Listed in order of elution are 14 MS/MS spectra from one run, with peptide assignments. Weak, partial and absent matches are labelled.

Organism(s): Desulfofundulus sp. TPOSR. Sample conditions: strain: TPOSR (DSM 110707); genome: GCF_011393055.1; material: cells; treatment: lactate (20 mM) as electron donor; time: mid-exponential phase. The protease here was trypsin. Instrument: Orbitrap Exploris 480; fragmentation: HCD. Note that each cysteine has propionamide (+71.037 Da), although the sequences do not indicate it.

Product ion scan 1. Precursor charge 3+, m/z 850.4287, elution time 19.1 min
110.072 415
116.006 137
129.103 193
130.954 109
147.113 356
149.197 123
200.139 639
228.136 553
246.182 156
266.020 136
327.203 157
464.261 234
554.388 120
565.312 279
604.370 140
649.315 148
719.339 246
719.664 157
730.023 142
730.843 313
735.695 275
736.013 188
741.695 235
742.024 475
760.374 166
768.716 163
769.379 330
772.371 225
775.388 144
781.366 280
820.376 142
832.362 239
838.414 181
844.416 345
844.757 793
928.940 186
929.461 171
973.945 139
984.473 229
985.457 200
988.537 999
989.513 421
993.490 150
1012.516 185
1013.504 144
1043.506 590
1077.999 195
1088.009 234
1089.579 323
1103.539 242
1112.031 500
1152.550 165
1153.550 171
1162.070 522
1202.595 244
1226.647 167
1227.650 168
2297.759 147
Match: NIVHTQGYVHCHTPATDASSLVK
Estimated confidence: 99%
Monoisotopic mass: 2548.2493 Da
From protein: Dissimilatory sulfite reductase beta subunit (SAMN02745219_00873, A0A1M6DA33)
Specificity: one end was not made by the enzyme
Fragment assignments: y10 988.537; prec-NH3+++ 844.757; a2 200.139; y19++ 1043.506; b2 228.136; y20++ 1112.031; y20+++ isotope 742.024; Imm-H 110.072; y1 147.113; prec-H2O+++ 844.416; y14++ 769.379; y11 1089.579; b12++ 730.843; b13++ 781.366; b5 565.312; y20-NH3++ 1103.539; y20+++ 741.695; b4 464.261; y18-NH3++ 984.473; b13-H2O++ 772.371; y1-H2O 129.103; y17++ 928.940; b9 1012.516; y12 isotope 1227.650; y12 1226.647; y14-H2O++ 760.374; b21++ 1152.550; b3 327.203; y2 246.182; y6 604.370

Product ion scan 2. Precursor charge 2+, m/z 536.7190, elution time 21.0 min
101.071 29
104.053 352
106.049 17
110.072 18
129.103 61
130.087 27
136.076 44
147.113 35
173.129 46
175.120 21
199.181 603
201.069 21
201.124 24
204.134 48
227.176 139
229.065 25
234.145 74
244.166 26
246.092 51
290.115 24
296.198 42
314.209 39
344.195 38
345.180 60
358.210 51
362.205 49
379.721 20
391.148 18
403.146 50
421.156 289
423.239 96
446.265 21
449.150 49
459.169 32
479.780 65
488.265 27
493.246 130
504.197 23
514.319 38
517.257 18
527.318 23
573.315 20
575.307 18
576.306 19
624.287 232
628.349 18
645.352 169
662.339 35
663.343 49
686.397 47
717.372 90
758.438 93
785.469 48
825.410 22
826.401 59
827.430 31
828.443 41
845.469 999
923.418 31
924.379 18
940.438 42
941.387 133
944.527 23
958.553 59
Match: MD(-h2o)GYMMQSK
Estimated confidence: 90%
Monoisotopic mass: 1071.4188 Da
Fragment assignments: Imm-M 104.053; a4 421.156; y5 624.287; y8 941.387; y4 493.246; y2 234.145; y1-H2O 129.103; y3-NH3 345.180; b4 449.150; y3 362.205; Imm-Y 136.076; y3-H2O 344.195; y1 147.113; Imm-Q 101.071; y1-NH3 130.087; b2 229.065; a2 201.069; int(MMQ) 391.148

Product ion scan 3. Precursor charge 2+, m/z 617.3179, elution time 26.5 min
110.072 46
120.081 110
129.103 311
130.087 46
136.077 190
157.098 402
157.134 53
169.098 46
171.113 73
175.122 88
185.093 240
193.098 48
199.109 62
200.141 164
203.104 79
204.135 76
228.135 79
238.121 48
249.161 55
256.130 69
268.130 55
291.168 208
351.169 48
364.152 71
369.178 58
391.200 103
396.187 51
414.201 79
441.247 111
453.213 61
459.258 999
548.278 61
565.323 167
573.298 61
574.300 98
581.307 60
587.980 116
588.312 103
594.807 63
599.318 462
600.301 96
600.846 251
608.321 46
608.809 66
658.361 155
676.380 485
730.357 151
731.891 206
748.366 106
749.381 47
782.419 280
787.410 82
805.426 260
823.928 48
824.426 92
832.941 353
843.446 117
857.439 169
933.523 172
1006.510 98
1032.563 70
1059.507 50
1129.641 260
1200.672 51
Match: NLYIMGT(-h2o)PASGK
Estimated confidence: 85%
Monoisotopic mass: 1232.6223 Da
From protein: DRTGG domain-containing protein (SAMN02745219_01242, A0A1M6EMC6)
Fragment assignments: y5 459.258; y7 599.318; y1-H2O 129.103; y3 291.168; Imm-Y 136.077; a2 200.141; y8 730.357; y9 843.446; y5-H2O 441.247; b3 391.200; y10 1006.510; b2 228.135; y2 204.135; int(PAS) 256.130; prec-NH3++ 608.809; y7-H2O 581.307; int(GT(-h2o)P) 238.121; prec-H2O++ 608.321; y1-NH3 130.087

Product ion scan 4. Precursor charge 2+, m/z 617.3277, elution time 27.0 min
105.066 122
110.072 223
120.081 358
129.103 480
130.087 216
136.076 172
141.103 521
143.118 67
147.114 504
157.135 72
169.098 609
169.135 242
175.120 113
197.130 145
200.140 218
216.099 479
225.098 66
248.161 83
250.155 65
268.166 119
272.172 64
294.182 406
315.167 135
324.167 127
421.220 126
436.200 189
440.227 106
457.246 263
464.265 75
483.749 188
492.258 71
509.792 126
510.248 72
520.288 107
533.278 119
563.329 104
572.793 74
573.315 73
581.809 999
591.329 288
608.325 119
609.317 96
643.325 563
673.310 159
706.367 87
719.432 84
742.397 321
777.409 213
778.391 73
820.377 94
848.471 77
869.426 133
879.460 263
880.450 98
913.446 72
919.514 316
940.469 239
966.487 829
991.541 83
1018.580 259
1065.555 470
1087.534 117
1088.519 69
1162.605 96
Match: APVSHVWYFK
Estimated confidence: 99%
Monoisotopic mass: 1232.6342 Da
From protein: DNA-directed RNA polymerase subunit beta' (rpoC, A0A1M6LZ86)
Specificity: one end was not made by the enzyme
Fragment assignments: y9++ 581.809; y7 966.487; b2 169.098; y4 643.325; a2 141.103; y1 147.114; y1-H2O 129.103; y8 1065.555; y2 294.182; Imm-F 120.081; y5 742.397; b6 591.329; y3 457.246; y6 879.460; int(PV-CO) 169.135; b8 940.469; Imm-H 110.072; y1-NH3 130.087; b7 777.409; y7++ 483.749; Imm-Y 136.076; int(PV) 197.130; int(VSH) 324.167; int(PVSH) 421.220; b3 268.166; y8++ 533.278; prec-H2O++ 608.325; b9 1087.534; int(PVSHV) 520.288; y6++ 440.227; a6 563.329; y9 1162.605; int(PVSHVW) 706.367; a5 464.265; b6-H2O 573.315; int(SHVW) 510.248; b5 492.258; int(SH) 225.098; b3-H2O 250.155

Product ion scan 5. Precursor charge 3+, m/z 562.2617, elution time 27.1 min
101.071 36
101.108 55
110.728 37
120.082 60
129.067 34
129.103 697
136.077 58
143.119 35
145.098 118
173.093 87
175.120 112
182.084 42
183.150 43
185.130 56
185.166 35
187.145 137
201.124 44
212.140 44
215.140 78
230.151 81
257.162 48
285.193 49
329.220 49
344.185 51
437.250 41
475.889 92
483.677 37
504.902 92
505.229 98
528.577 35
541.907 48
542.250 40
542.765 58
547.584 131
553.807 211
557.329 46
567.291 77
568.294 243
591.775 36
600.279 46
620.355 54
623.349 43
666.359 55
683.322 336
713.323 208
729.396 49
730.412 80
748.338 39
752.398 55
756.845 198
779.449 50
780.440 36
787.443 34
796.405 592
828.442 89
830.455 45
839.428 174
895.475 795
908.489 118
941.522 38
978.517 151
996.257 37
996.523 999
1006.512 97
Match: TASPEDAQQVNAFIR and a calcium ion in place of two protons (+37.947 Da), position not fixed by the fragments
Estimated confidence: 40%
Fragment assignments: y12++ 713.323; y13++ 756.845; a2 145.098; y1 175.120; y12+++ 475.889; y13+++ 504.902; b2 173.093; Imm-F 120.082; y5 620.355; y10++ 600.279; y7-NH3 830.455; y13-NH3++ 748.338; Imm-Q 101.071; y14+++ 528.577

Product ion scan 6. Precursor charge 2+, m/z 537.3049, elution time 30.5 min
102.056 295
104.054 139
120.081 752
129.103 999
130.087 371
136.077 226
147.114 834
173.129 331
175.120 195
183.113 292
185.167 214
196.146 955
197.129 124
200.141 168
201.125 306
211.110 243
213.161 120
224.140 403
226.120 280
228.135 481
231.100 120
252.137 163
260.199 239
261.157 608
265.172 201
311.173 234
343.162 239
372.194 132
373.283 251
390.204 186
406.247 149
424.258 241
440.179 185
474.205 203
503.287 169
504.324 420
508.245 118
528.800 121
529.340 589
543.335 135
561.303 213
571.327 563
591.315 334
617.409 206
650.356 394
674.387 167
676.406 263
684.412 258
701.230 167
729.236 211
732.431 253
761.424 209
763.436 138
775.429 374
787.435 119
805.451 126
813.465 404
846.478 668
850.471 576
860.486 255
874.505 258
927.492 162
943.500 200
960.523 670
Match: no peptide assigned

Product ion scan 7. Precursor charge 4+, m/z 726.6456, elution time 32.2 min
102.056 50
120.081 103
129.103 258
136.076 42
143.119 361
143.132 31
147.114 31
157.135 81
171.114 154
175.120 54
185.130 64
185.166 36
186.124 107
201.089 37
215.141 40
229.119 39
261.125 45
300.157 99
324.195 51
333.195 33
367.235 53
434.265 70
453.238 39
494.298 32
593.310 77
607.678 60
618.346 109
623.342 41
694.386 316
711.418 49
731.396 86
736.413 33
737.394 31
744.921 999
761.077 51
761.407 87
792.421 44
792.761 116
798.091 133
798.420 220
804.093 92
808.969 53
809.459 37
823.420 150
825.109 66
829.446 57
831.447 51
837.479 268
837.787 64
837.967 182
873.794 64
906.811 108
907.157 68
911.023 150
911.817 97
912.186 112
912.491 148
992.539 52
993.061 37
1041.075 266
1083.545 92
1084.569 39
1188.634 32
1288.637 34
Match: GIELVE(-h2o)AEPYFGKPGVPGVDRPPTQLR
Estimated confidence: 65%
Alternative assignments: GIELVEAE(-h2o)PYFGKPGVPGVDRPPTQLR, probability 15%
Too few site-determining ions to place the modification firmly.
Fragment assignments (first sequence): y14++ 744.921; a2 143.119; b7 694.386; y16++ 837.479; y19++ 1041.075; y22+++ isotope 798.420; b2 171.114; b8 823.420; y17++ 911.023; y22+++ 798.091; y11++ 618.346; int(GK) 186.124; Imm-F 120.081; b3 300.157; y25+++ 911.817; b10 1083.545; y21+++ isotope 761.407; int(PYFGK) 593.310; y7++ 434.265; y17+++ 607.678; y1 175.120; y15++ 808.969; y18++ 992.539; int(LVE(-h2o)) 324.195; y21+++ 761.077; Imm-E 102.056; y6 711.418; int(PY) 261.125; Imm-Y 136.076; b6 623.342; int(ELVE(-h2o)) 453.238; int(AE) 201.089; int(FGK) 333.195; y14-NH3++ 736.413; b5-H2O 494.298; y20+++ 737.394

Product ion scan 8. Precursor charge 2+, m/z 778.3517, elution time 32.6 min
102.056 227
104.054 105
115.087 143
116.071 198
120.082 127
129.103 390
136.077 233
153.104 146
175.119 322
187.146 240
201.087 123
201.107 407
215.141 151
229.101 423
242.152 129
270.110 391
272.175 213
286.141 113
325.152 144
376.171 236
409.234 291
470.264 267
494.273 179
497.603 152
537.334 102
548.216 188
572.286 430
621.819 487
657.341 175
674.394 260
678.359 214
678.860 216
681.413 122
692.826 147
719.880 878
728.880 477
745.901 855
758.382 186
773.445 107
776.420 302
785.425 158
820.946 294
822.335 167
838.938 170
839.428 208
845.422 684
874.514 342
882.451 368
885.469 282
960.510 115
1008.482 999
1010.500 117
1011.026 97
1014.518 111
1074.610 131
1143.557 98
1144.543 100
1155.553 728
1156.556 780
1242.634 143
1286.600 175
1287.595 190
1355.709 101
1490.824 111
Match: GDPMFYSTYGYVR
Estimated confidence: 99%
Monoisotopic mass: 1554.6813 Da
From protein: Precorrin-2 C20-methyltransferase (SAMN02745219_00953, A0A1M6DKB7)
Specificity: one end was not made by the enzyme
Fragment assignments: y8 1008.482; y9 isotope 1156.556; y9 1155.553; y7 845.422; b3 270.110; y1 175.119; int(PMF) 376.171; Imm-Y 136.077; y10 isotope 1287.595; b5 548.216; y6 758.382; y4 494.273; y5 657.341; y10 1286.600; Imm-F 120.082; Imm-M 104.054

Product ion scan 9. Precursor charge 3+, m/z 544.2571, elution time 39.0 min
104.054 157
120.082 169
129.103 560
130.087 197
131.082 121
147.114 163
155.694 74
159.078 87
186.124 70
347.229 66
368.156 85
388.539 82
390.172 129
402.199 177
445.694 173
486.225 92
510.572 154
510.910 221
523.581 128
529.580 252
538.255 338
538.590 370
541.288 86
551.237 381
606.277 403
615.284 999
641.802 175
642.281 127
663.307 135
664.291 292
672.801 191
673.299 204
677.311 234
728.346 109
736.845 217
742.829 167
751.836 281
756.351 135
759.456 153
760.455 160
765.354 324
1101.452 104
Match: TGKDPLEVFEQAMK, carrying a calcium ion in place of two protons (+37.947 Da) at an undetermined site
Estimated confidence: 90%
From protein: Small ribosomal subunit protein uS7 (rpsG, A0A1M6LYQ8)
Fragment assignments: y10++ 615.284; y1-H2O 129.103; y10-H2O++ 606.277; prec-H2O+++ isotope 538.590; prec-H2O+++ 538.255; y13++ 765.354; y11-NH3++ 664.291; b12++ 677.311; y13+++ isotope 510.910; y12++ 736.845; y11++ isotope 673.299; y1-NH3 130.087; y11++ 672.801; b4 402.199; y7++ 445.694; Imm-F 120.082; b13++ 742.829; y1 147.114; Imm-M 104.054; y13+++ 510.572; y13-H2O++ 756.351; a2 131.082; b2 159.078; int(GK) 186.124

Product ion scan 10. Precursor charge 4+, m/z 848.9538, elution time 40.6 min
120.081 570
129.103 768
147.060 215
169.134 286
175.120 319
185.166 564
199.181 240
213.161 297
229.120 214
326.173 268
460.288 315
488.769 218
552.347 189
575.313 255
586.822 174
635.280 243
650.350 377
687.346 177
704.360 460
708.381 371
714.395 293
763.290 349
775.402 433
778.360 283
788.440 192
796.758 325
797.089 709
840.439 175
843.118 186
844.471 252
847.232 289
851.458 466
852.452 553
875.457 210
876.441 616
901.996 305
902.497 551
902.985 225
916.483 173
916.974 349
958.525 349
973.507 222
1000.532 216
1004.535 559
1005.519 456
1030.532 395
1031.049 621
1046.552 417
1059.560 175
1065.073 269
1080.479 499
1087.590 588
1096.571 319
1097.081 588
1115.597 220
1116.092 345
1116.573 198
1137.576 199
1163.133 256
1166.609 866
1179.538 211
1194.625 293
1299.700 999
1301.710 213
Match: LLKEAAFGCPVEM(ox)LDLFKPGVGITAEDVVSR as its M+1 isotope
Estimated confidence: 85%
Monoisotopic mass: 3390.7567 Da
From protein: 2-oxoglutarate ferredoxin oxidoreductase subunit alpha (SAMN02745219_02100, A0A1M6HUB1)
Fragment assignments: y13 1299.700; y22+++ isotope 797.089; y8 876.441; y20++ isotope 1097.081; Imm-F 120.081; b9 1004.535; y17++ isotope 902.497; y6 704.360; y7 775.402; y10 1046.552; y13++ 650.350; y18++ 958.525; y22+++ 796.758; y20++ 1096.571; y1 175.120; y4 460.288; y17++ 901.996; y14++ 714.395; y22++ 1194.625; b3-H2O++ 169.134; int(PVE) 326.173; y5 575.313; y16++ 844.471; a2 199.181; y21-NH3++ 1137.576

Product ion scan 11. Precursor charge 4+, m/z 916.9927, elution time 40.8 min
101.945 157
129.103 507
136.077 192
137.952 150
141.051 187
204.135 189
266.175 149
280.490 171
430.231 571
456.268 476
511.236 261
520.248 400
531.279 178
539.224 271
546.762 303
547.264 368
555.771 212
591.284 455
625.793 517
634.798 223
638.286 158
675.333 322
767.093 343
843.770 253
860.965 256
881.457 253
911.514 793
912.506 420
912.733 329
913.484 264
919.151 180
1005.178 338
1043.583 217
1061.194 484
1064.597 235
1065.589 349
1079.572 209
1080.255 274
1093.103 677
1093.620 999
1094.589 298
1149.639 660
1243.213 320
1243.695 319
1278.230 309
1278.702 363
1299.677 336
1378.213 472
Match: not identified

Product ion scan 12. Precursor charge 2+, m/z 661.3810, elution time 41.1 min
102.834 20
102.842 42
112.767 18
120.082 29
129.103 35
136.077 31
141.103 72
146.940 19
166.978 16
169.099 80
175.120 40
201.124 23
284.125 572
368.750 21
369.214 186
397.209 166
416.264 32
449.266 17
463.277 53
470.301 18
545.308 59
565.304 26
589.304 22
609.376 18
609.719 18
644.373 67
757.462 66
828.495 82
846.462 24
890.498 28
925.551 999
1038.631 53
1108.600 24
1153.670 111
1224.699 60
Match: PADLPALVEAIGR
Estimated confidence: 99%
Monoisotopic mass: 1320.7402 Da
From protein: Acetyltransferase (SAMN02745219_01243, A0A1M6ELP2)
Fragment assignments: y9 925.551; b3 284.125; a4 369.214; b4 397.209; y11 1153.670; y8 828.495; b2 169.099; a2 141.103; y6 644.373; y7 757.462; y12 1224.699; y5 545.308; y10 1038.631; y9++ 463.277; y1 175.120; y4 416.264; b6 565.304

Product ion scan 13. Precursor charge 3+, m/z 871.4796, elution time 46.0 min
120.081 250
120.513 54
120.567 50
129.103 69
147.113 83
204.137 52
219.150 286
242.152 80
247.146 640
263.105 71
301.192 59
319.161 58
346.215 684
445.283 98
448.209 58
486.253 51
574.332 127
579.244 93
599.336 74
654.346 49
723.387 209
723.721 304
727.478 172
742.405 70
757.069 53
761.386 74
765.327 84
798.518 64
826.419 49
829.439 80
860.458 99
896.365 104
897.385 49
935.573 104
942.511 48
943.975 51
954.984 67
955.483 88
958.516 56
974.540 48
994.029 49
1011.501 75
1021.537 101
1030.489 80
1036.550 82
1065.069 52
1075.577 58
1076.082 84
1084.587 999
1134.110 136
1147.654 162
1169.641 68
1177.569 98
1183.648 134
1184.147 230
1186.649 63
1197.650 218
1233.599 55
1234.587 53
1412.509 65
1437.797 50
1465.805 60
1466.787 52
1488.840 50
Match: FVVVPGVEGELGFLPDHAPLVSALK and a sodium ion in place of a proton (+21.982 Da), position not fixed by the fragments
Estimated confidence: 40%
Fragment assignments: y21++ 1084.587; b3 346.215; b2 247.146; a2 219.150; Imm-F 120.081; y23++ isotope 1184.147; y7 727.478; y11 1147.654; y22++ 1134.110; y23++ 1183.648; y11++ 574.332; y9 935.573; b4 445.283; y21-H2O++ isotope 1076.082; y1 147.113; y1-H2O 129.103; y8 798.518; y21-H2O++ 1075.577

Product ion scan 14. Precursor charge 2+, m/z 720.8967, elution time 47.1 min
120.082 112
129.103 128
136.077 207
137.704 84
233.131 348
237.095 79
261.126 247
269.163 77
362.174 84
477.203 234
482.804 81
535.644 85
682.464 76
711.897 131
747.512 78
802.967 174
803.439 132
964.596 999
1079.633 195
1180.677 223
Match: PYTDPGQALPLIR
Estimated confidence: 80%
Fragment assignments: y9 964.596; a2 233.131; b2 261.126; b4 477.203; y11 1180.677; Imm-Y 136.077; y10 1079.633; prec-H2O++ 711.897; b3 362.174; y9++ 482.804; y6 682.464